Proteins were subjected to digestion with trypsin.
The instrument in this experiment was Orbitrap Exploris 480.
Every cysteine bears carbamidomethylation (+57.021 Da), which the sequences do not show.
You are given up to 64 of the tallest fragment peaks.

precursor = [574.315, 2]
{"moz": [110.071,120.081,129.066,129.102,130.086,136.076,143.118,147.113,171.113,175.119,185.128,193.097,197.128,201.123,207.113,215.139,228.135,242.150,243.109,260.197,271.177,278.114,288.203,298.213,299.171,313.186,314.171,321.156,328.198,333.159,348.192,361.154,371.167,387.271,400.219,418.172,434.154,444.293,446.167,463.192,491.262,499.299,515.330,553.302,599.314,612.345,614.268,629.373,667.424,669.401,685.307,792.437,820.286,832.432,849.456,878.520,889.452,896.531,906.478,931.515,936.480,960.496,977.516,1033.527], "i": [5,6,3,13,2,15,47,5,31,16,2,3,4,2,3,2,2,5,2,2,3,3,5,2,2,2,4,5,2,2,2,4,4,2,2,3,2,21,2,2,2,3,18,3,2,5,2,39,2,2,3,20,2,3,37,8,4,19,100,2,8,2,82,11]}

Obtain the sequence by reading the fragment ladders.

Precursor m/z 574.315 at 2+ works out to 1146.615 Da neutral mass.

Reading the y ions from the C-terminus, with water plus a proton (19.018) as the start:
y1 175.119: +156.101 = R
y2 288.203: +113.084 = L/I
y3 387.271: +99.068 = V
y4 444.293: +57.022 = G
y5 515.330: +71.037 = A
y6 629.373: +114.043 = N
y7 792.437: +163.064 = Y
y8 849.456: +57.019 = G
y9 906.478: +57.022 = G
y10 977.516: +71.038 = A
Remainder from the last y ion to MH+: 170.11 = tentatively A + V, or G + L/I, order unknown

b ladder as read from the N-terminus, with a proton (1.007) as the base:
b2 171.113: +170.106 = tentatively A + V, or G + L/I, order unknown
b3 242.150: +71.037 = A
b4 299.171: +57.021 = G

These steps get as far as <gap 170.106>AGGYNAGVLR, leaving the gaps open. Each L may be isoleucine.

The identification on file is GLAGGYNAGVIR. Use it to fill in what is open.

The gap of 170.106 is GL, calculated 170.106.
Its calculated mass is 1146.615 Da, and the precursor gives 1146.615.

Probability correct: 99%
Fragment ions:
- 129.066: AG internal
- 136.076: Y immonium
- 143.118: a2
- 171.113: b2
- 175.119: y1
- 185.128: LA internal
- 228.135: AGV internal
- 242.150: b3
- 243.109: NAG internal
- 271.177: y2-NH3
- 278.114: YN internal
- 288.203: y2
- 299.171: b4
- 387.271: y3
- 444.293: y4
- 515.330: y5
- 612.345: y6-NH3
- 629.373: y6
- 792.437: y7
- 832.432: y8-NH3
- 849.456: y8
- 889.452: y9-NH3
- 906.478: y9
- 960.496: y10-NH3
- 977.516: y10